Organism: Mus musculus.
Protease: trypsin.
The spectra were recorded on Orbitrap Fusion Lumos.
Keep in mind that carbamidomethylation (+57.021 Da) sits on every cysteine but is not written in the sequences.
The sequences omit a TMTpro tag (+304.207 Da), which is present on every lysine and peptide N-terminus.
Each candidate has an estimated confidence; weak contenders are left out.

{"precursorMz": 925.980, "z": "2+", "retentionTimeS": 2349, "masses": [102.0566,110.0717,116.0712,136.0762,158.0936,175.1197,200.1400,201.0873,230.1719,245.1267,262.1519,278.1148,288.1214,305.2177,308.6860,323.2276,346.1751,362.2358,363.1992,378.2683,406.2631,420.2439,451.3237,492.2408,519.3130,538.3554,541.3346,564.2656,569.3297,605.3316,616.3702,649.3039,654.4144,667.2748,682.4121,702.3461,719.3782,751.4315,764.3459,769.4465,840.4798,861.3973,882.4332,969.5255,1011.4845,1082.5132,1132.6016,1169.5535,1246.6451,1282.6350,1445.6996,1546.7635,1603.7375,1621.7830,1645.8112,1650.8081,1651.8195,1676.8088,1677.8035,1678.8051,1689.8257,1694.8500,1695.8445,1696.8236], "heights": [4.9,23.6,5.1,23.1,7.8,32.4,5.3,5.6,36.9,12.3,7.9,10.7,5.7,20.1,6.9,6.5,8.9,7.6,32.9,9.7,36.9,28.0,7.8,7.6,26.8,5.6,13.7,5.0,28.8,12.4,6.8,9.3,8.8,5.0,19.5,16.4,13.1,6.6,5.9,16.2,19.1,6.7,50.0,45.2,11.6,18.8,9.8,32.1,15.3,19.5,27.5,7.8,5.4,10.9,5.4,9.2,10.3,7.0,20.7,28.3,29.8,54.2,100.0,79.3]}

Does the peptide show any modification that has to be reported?
None to report.

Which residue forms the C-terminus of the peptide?
Arginine [R].

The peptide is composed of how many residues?
It contains 13 residues.

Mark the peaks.
175.1197	y1 +R
262.1519	y2 +S
363.1992	y3 +T
492.2408	y4 +E
605.3316	y5 +L
719.3782	y6 +N
882.4332	y7 +Y
1011.4845	y8 +E
1082.5132	y9 +A
1169.5535	y10 +S
1282.6350	y11 +L
1445.6996	y12 +Y
406.2631	b1 +T
569.3297	b2 +Y
682.4121	b3 +L
769.4465	b4 +S
840.4798	b5 +A
969.5255	b6 +E
1132.6016	b7 +Y
1246.6451	b8 +N
158.0936	y1-NH3
245.1267	y2-NH3
346.1751	y3-NH3
702.3461	y6-NH3
751.4315	b4-H2O
378.2683	a1
541.3346	a2
654.4144	a3
201.0873	internal-AE
278.1148	internal-YN
288.1214	internal-SAE
102.0566	Imm-E
136.0762	Imm-Y
305.2177	whole tag

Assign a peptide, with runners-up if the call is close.
TYLSAEYNLETSR
Probability: 99%

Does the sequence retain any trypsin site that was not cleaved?
It has none.

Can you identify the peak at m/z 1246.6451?
m/z 1246.6451: b8, the first 8 residues (TYLSAEYN), charge 1+.

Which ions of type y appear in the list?
y1, y2, y3, y4, y5, y6, y7, y8, y9, y10, y11 and y12.